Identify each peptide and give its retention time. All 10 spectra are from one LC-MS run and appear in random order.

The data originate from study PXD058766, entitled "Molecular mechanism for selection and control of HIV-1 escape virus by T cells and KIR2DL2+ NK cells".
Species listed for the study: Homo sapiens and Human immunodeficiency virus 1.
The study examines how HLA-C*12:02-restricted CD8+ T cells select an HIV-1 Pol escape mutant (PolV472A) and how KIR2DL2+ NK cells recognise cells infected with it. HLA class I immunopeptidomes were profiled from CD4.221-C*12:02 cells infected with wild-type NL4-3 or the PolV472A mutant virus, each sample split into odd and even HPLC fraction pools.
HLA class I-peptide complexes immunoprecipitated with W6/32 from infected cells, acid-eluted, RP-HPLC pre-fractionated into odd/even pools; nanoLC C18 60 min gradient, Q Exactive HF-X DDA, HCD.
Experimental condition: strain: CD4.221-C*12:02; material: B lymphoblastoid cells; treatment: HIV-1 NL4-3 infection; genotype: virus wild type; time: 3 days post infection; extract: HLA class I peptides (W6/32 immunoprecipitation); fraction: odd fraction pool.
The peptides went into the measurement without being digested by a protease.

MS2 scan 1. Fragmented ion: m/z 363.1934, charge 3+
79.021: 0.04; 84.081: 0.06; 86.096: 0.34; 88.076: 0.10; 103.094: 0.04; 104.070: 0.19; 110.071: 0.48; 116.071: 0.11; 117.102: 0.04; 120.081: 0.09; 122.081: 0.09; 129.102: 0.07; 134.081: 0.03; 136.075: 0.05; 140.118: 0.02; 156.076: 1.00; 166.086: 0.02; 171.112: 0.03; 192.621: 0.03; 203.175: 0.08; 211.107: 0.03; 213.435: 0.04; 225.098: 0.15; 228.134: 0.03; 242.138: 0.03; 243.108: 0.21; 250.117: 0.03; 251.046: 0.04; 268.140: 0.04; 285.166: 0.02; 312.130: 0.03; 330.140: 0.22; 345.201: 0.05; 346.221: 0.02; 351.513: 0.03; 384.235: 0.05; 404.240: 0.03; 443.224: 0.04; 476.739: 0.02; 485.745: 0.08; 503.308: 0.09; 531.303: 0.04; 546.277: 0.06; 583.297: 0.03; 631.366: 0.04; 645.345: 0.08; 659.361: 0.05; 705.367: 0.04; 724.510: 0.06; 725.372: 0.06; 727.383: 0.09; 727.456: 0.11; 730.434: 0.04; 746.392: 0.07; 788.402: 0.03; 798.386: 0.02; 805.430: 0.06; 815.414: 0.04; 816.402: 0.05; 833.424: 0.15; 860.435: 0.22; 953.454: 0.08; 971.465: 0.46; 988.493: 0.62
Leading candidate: VQRFNISSH 0.99
Assignments:
  86.10 immonium L/I
  110.07 immonium H
  120.08 immonium F
  156.08 y(1)
  192.62 b(3)++
  211.11 b(2)-NH3
  225.10 y(2)-H2O
  228.13 b(2)
  243.11 y(2)
  285.17 int(QR)
  312.13 y(3)-H2O
  330.14 y(3)
  384.24 b(3)
  443.22 y(4)
  485.75 y(8)-H2O++
  503.31 a(4)
  531.30 b(4)
  546.28 int(QRFN)
  645.35 b(5)
  860.44 y(7)
  971.47 y(8)-NH3
  988.49 y(8)
Eluted at 35.5 min

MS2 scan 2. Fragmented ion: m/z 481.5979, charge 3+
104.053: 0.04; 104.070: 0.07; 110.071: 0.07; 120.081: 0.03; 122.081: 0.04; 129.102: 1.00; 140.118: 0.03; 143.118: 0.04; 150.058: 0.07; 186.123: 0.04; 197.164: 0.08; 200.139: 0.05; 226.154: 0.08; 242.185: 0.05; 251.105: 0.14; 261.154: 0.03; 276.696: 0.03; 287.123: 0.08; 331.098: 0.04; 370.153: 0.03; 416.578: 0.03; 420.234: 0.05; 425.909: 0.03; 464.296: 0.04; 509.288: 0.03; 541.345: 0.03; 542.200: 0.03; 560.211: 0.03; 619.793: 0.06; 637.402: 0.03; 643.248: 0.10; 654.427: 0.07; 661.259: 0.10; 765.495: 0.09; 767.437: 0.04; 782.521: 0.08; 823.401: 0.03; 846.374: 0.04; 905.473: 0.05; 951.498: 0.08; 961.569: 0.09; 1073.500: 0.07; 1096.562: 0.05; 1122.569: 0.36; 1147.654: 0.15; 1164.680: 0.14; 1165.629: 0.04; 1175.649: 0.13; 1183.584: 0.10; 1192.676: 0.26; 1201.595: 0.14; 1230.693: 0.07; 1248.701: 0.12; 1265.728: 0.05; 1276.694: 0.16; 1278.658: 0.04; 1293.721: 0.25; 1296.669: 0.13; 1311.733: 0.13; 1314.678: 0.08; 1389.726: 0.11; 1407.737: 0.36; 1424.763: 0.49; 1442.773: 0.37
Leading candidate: KIKNLGKTGDHTM 0.99
Assignments:
  104.05 immonium M
  110.07 immonium H
  150.06 y(1)
  242.19 b(2)
  251.11 y(2)
  370.15 y(3)-H2O
  542.20 y(5)-H2O
  560.21 y(5)
  637.40 b(6)-NH3
  643.25 y(6)-H2O
  654.43 b(6)
  661.26 y(6)
  765.50 b(7)-NH3
  782.52 b(7)
  846.37 y(8)
  1073.50 y(10)
  1164.68 a(11)
  1175.65 b(11)-NH3
  1183.58 y(11)-H2O
  1192.68 b(11)
  1201.60 y(11)
  1265.73 a(12)
  1276.69 b(12)-NH3
  1293.72 b(12)
  1296.67 y(12)-H2O
  1314.68 y(12)
  1442.77 prec
Eluted at 27.0 min

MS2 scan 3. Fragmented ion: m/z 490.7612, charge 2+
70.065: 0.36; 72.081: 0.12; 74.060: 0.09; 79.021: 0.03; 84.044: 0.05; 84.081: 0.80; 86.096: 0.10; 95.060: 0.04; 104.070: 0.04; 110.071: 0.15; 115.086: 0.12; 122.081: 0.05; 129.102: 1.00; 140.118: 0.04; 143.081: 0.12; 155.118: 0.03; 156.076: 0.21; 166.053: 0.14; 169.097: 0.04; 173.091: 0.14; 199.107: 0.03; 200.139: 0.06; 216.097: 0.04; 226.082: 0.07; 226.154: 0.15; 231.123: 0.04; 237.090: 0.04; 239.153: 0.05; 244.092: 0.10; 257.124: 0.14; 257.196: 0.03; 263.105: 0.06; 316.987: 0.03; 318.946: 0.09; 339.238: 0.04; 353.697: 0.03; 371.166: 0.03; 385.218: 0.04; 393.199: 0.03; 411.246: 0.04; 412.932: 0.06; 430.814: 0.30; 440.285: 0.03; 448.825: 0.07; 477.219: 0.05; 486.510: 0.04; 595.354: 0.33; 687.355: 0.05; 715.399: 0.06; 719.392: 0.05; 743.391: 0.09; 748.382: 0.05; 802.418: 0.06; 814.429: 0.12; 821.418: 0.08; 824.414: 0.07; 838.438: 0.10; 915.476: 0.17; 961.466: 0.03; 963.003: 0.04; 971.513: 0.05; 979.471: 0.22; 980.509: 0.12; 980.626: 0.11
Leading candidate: AANEPLKTH 0.98
Assignments:
  70.07 immonium P
  74.06 immonium T
  84.04 immonium E-H2O
  84.08 immonium K-NH3
  86.10 immonium L/I
  110.07 immonium H
  115.09 a(2)
  143.08 b(2)
  156.08 y(1)
  257.12 b(3)
  339.24 int(PLK)
  353.70 b(7)-H2O++
  385.22 y(3)
  440.29 int(PLKT)
  595.35 y(5)
  821.42 y(7)-NH3
  838.44 y(7)
  980.51 prec
Eluted at 26.8 min

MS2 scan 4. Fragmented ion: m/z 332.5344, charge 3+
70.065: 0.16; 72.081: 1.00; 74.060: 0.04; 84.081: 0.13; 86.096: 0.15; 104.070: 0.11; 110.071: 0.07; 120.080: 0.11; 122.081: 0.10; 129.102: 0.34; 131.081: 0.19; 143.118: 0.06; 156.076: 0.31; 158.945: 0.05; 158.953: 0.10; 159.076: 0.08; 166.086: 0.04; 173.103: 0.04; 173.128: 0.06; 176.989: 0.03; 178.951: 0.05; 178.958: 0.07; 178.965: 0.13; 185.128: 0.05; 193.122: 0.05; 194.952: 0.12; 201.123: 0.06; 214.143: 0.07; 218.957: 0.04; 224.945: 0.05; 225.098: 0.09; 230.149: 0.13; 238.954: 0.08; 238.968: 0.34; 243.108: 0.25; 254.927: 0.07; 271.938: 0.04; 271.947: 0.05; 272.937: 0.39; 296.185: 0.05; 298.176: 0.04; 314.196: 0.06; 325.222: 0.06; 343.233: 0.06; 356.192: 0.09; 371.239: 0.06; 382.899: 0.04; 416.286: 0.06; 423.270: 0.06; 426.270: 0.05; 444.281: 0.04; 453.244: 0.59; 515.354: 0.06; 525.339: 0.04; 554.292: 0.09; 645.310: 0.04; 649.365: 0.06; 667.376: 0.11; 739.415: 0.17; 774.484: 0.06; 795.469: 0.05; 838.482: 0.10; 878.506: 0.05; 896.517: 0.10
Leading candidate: VTKLTPLSH 0.99
Assignments:
  70.07 immonium P
  72.08 immonium V
  74.06 immonium T
  84.08 immonium K-NH3
  86.10 immonium L/I
  110.07 immonium H
  156.08 y(1)
  173.13 a(2)
  201.12 b(2)
  225.10 y(2)-H2O
  230.15 int(TK)
  243.11 y(2)
  298.18 int(PLS)
  325.22 int(TKL-H2O)
  343.23 int(TKL)
  356.19 y(3)
  444.28 int(TKLT)
  453.24 y(4)
  525.34 b(5)-H2O
  554.29 y(5)
  649.37 y(6)-H2O
  667.38 y(6)
  795.47 y(7)
  878.51 y(8)-H2O
  896.52 y(8)
Eluted at 36.5 min

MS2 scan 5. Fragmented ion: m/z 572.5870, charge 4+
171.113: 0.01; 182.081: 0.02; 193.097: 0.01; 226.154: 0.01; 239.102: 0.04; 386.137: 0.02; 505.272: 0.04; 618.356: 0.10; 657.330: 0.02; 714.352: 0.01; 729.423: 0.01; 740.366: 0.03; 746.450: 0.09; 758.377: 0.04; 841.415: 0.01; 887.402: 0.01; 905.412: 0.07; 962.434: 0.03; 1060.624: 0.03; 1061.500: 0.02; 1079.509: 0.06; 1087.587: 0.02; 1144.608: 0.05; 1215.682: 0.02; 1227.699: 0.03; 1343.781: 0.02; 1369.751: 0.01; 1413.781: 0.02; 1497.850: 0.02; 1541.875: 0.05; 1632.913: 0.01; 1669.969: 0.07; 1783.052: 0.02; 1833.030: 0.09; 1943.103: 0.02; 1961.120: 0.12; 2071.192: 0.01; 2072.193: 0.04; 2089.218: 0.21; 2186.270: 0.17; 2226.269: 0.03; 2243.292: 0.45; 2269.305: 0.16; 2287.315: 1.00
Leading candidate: TPKKTVSSRLEWKKLGRSVS 0.99
Assignments:
  171.11 a(2)
  505.27 y(5)
  618.36 y(6)
  729.42 y(19)+++
  746.45 y(7)
  1060.62 y(9)
  1227.70 b(11)
  1413.78 b(12)
  1541.88 b(13)
  1632.91 y(14)
  1669.97 b(14)
  1783.05 b(15)
  1833.03 y(16)
  1943.10 y(17)-H2O
  1961.12 y(17)
  2071.19 y(18)-H2O
  2072.19 y(18)-NH3
  2089.22 y(18)
  2186.27 y(19)
  2287.32 prec
Eluted at 34.9 min

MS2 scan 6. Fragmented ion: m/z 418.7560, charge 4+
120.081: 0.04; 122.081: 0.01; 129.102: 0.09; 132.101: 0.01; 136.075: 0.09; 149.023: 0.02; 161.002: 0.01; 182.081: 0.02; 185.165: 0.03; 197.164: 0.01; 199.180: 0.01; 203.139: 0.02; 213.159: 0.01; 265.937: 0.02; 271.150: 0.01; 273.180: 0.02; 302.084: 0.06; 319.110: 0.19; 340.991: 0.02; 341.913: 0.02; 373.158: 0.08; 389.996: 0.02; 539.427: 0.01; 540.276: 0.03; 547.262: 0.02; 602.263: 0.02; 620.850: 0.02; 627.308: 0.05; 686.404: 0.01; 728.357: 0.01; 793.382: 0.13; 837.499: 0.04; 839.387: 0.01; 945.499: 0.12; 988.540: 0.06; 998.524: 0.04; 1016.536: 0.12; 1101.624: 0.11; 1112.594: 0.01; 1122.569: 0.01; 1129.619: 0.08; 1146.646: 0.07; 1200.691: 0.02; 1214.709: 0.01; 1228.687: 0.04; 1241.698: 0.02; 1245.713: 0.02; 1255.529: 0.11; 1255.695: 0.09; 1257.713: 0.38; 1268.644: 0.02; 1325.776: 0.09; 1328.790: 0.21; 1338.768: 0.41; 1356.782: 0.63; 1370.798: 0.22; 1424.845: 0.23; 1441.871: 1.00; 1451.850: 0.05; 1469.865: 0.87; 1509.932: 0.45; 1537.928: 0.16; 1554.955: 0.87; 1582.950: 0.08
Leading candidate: RNFERNKAIKVIIA 0.99
Assignments:
  120.08 immonium F
  203.14 y(2)
  271.15 b(2)
  547.26 b(4)
  620.85 b(10)-NH3++
  945.50 b(7)
  988.54 a(8)
  998.52 b(8)-H2O
  1016.54 b(8)
  1101.62 a(9)
  1112.59 b(9)-NH3
  1129.62 b(9)
  1257.71 b(10)
  1328.79 a(11)
  1338.77 b(11)-H2O
  1356.78 b(11)
  1441.87 a(12)
  1451.85 b(12)-H2O
  1469.87 b(12)
  1554.96 a(13)
  1582.95 b(13)
Eluted at 38.9 min

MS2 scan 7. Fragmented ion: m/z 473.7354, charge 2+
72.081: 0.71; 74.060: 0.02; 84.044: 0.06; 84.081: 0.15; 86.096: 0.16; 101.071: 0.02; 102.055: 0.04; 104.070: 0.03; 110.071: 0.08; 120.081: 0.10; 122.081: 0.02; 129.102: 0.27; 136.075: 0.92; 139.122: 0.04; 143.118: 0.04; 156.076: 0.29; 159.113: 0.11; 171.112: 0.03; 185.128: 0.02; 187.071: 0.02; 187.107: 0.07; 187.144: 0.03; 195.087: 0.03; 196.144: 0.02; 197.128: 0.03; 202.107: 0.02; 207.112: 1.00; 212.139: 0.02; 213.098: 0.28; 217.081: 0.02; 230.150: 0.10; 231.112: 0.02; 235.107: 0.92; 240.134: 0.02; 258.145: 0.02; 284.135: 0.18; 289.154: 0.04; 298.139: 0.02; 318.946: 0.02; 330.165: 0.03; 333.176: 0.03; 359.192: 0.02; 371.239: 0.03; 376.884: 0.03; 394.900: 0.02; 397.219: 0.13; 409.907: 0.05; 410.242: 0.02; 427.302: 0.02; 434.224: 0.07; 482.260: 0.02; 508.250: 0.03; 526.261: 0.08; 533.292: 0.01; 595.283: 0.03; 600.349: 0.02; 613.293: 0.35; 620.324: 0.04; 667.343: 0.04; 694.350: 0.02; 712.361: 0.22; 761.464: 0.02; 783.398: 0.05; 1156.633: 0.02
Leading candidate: YAVSELAGH 0.99
Assignments:
  72.08 immonium V
  84.04 immonium E-H2O
  86.10 immonium L/I
  102.06 immonium E
  110.07 immonium H
  136.08 immonium Y
  143.12 int(AV-CO)
  156.08 y(1)
  159.11 int(VS-CO)
  171.11 int(AV)
  185.13 int(LA)
  187.11 int(VS)
  195.09 y(2)-H2O
  207.11 a(2)
  213.10 y(2)
  217.08 int(SE)
  235.11 b(2)
  240.13 int(AVS-H2O)
  258.15 int(AVS)
  284.14 y(3)
  330.17 int(SEL)
  397.22 y(4)
  508.25 y(5)-H2O
  526.26 y(5)
  595.28 y(6)-H2O
  613.29 y(6)
  694.35 y(7)-H2O
  712.36 y(7)
  783.40 y(8)
Eluted at 46.2 min

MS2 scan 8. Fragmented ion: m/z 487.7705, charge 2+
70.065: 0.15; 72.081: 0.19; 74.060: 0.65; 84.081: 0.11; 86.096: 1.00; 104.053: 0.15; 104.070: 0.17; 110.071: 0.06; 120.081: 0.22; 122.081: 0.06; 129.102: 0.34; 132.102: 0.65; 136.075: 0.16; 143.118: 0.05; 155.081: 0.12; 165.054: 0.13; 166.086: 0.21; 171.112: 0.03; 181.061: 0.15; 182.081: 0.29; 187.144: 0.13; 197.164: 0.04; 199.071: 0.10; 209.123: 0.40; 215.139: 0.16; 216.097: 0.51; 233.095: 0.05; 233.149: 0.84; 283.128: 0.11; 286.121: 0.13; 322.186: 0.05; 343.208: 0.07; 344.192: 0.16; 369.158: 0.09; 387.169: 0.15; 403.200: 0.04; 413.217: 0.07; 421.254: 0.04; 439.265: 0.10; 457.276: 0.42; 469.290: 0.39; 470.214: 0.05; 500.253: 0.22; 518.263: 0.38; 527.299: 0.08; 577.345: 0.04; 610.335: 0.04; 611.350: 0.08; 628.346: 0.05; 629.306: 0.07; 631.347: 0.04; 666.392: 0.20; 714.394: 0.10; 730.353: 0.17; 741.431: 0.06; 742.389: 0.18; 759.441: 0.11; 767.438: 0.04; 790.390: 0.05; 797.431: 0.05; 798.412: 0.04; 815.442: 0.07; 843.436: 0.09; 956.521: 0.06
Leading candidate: SQKIPGMTL 0.99
Assignments:
  70.07 immonium P
  74.06 immonium T
  84.08 immonium K-NH3
  86.10 immonium L/I
  104.05 immonium M
  132.10 y(1)
  155.08 int(PG)
  199.07 b(2)-NH3
  215.14 y(2)-H2O
  216.10 b(2)
  233.10 int(MT)
  233.15 y(2)
  286.12 int(PGM)
  344.19 b(3)
  387.17 int(PGMT)
  403.20 y(4)-H2O
  413.22 b(8)-H2O++
  439.27 b(4)-H2O
  457.28 b(4)
  500.25 y(5)-H2O
  518.26 y(5)
  611.35 b(6)
  631.35 y(6)
  714.39 a(7)
  741.43 y(7)-H2O
  742.39 b(7)
  759.44 y(7)
  815.44 a(8)
  843.44 b(8)
Eluted at 53.1 min

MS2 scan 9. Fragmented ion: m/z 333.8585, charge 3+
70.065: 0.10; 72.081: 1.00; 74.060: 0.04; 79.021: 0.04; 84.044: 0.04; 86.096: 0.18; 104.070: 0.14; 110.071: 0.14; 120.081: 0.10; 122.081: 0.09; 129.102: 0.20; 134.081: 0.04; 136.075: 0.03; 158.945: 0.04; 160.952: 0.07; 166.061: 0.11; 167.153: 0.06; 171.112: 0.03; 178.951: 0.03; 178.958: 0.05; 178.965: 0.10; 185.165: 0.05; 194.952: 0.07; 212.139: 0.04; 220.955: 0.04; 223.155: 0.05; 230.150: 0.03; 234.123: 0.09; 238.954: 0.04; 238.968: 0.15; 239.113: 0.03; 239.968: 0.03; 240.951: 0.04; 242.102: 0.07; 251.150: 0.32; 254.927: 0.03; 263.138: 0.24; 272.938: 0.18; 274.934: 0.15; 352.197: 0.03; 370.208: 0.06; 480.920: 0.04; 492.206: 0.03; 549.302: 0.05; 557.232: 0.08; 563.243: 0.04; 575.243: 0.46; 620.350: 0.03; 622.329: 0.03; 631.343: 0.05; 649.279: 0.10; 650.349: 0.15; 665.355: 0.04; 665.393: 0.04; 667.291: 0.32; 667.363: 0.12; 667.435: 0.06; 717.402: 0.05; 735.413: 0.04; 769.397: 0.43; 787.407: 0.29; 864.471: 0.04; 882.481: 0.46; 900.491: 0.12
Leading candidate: VIHTGTKPF 0.99
Assignments:
  70.07 immonium P
  72.08 immonium V
  74.06 immonium T
  86.10 immonium L/I
  110.07 immonium H
  120.08 immonium F
  185.17 a(2)
  212.14 int(TK-H2O)
  223.16 int(IH-CO)
  230.15 int(TK)
  239.11 int(HT)
  251.15 int(IH)
  263.14 y(2)
  352.20 int(IHT)
  549.30 y(5)
  650.35 y(6)
  769.40 y(7)-H2O
  787.41 y(7)
  882.48 y(8)-H2O
  900.49 y(8)
Eluted at 35.7 min

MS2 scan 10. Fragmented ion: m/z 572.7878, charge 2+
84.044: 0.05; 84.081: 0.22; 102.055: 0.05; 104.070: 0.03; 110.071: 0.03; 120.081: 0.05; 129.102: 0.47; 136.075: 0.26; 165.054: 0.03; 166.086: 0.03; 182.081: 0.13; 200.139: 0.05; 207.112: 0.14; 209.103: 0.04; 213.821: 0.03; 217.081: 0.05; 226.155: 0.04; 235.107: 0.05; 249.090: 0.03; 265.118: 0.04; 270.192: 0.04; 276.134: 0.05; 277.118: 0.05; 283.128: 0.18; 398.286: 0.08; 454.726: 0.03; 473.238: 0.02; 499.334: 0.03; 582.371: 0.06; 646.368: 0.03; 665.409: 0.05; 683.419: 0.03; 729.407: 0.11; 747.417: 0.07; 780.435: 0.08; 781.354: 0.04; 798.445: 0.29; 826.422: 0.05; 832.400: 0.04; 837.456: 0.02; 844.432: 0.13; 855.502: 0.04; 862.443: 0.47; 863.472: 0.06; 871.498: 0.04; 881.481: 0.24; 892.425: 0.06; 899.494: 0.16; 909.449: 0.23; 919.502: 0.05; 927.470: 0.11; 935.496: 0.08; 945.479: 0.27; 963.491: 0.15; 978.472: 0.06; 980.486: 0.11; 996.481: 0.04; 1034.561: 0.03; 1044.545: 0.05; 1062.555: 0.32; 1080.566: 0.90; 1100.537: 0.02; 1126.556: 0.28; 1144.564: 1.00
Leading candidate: RLKTM[Oxidation]TDTY 0.99
Assignments:
  84.08 immonium K-NH3
  136.08 immonium Y
  182.08 y(1)
  265.12 y(2)-H2O
  270.19 b(2)
  283.13 y(2)
  398.29 b(3)
  499.33 b(4)
  582.37 b(5)-CH4SO
  646.37 b(5)
  683.42 b(6)-CH4SO
  729.41 b(6)-H2O
  747.42 b(6)
  798.45 b(7)-CH4SO
  844.43 b(7)-H2O
  862.44 b(7)
  899.49 b(8)-CH4SO
  935.50 a(8)
  945.48 b(8)-H2O
  963.49 b(8)
  1144.56 prec
Eluted at 29.3 min